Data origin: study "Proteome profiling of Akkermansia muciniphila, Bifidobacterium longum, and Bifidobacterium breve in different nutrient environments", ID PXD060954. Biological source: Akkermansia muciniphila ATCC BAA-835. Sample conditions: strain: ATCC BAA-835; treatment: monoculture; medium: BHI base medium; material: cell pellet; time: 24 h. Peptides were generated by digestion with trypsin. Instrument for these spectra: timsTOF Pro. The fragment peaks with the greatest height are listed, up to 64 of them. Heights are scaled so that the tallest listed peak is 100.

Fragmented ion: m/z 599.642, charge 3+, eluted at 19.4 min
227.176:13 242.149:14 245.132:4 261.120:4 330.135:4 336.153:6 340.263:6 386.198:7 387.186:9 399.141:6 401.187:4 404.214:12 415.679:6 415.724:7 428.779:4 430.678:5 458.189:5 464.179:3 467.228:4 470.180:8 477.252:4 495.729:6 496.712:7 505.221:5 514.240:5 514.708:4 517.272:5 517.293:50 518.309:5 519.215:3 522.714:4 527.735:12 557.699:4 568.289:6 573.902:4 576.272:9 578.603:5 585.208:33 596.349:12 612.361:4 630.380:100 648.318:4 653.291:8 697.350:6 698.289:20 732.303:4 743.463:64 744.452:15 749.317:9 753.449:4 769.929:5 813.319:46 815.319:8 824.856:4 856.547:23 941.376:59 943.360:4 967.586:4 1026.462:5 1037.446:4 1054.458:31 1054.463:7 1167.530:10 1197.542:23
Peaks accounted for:
- y5, 630.380
- y6, 743.463
- b8, 941.376
- y4, 517.293
- b7, 813.319
- b5, 585.208
- y7, 856.547
- b6, 698.289
- QL internal, 242.149
- LL internal, 227.176
- y3, 404.214
- b9^2+, 527.735
- b10, 1167.530
- b7-CH4SO, 749.317
- y3-NH3, 387.186
- b4, 470.180
- b9, 1054.463
- y3-H2O, 386.198
- b3, 399.141
- b12^2+, 697.350
- a9, 1026.462
- y8-NH3, 967.586
- y7^2+, 428.779
- b9-NH3^2+, 519.215
Leading candidate: M[Oxidation]NHADLDQLLILQEK
Estimated confidence: 0.85
Next best: MNH[Oxidation]ADLDQLLILQEK (confidence 0.10)
PTMs: oxidation on M1 | Molecular formula: C77H129N21O26S | Explained intensity: 67% | Bonds covered: 10 of 14 | Protein match: Uncharacterized protein (Amuc_0574, B2UPD4) | Position in protein: 7-21 | Taxon: Akkermansia muciniphila | Measured neutral mass: 1795.904 Da | Peptide ends: one end was not made by the enzyme | Residues whose order the peaks leave open: M1-H3, Q13-K15